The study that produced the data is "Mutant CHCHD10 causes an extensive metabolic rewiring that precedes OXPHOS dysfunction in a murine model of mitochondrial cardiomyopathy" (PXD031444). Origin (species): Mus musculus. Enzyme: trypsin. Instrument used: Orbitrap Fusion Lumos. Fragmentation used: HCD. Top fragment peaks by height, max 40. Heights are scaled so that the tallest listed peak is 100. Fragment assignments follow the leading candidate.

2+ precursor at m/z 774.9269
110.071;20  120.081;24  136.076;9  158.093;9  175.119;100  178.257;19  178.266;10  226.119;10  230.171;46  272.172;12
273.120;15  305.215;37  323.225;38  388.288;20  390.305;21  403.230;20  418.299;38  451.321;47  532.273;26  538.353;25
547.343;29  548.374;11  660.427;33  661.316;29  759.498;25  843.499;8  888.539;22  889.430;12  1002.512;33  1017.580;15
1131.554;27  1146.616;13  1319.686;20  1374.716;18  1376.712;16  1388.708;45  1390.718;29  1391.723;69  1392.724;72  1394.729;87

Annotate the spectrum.
175.119: y1 | 403.230: y3 | 532.273: y4 | 661.316: y5 | 889.430: y7 | 1002.512: y8 | 1131.554: y9 | 418.299: b1 | 547.343: b2 | 660.427: b3 | 759.498: b4 | 888.539: b5 | 1017.580: b6 | 1146.616: b7 | 158.093: y1-NH3 | 273.120: y2-NH3 | 390.305: a1 | 305.215: cleaved tag

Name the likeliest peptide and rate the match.
(+304.21)-IQ(+0.98)LVEEELDR (confidence 99%)

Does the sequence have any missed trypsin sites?
Missed sites: 0.

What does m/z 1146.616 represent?
The ion at m/z 1146.616 is b7, corresponding to the first 7 residues (IQLVEEE), charge 1+.

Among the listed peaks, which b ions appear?
b1, b2, b3, b4, b5, b6 and b7.